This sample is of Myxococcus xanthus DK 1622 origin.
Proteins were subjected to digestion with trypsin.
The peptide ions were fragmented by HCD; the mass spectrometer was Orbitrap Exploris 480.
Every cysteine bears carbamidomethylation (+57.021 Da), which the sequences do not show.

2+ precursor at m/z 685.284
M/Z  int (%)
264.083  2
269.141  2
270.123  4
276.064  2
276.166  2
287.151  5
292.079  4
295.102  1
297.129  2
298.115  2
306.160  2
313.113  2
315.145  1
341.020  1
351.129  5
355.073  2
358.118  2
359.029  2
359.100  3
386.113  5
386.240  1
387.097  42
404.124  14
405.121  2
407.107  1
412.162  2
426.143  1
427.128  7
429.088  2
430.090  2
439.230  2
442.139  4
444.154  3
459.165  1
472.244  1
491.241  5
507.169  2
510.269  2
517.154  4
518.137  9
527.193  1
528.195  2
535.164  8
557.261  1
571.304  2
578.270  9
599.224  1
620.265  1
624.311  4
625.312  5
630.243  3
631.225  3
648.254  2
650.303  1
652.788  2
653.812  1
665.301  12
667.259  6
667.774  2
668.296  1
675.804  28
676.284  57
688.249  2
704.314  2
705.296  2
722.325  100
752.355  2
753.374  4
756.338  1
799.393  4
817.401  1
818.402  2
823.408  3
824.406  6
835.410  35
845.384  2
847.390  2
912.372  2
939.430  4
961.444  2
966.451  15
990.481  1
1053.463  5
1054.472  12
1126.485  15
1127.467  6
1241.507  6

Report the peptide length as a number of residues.
It has 12 residues.

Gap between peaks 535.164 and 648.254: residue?
Gap 113.090: leucine or isoleucine (L/I), residue mass 113.084.

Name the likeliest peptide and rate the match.
QDCMIGSSGQMR (0.99)

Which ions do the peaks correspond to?
- y2, 306.160
- y4, 491.241
- y5, 578.270
- y6, 665.301
- y7, 722.325
- y8, 835.410
- y9, 966.451
- y10, 1126.485
- y11, 1241.507
- b3, 404.124
- b4, 535.164
- b5, 648.254
- y7-H2O, 704.314
- y7-NH3, 705.296
- y8-H2O, 817.401
- b3-H2O, 386.113
- b3-NH3, 387.097
- b4-H2O, 517.154
- b4-NH3, 518.137
- b5-H2O, 630.243
- b5-NH3, 631.225
- b6-NH3, 688.249
- a4, 507.169
- precursor-H2O(2+), 676.284
- int(CM-CO), 264.083
- int(DC), 276.064
- int(CM), 292.079
- int(DCM), 407.107
Probable second peptide in the scan: QWNDAQNAYTR (2+), giving y2 276.166, b2 315.145, y3 439.230, y4 510.269, y5 624.311, y7 823.408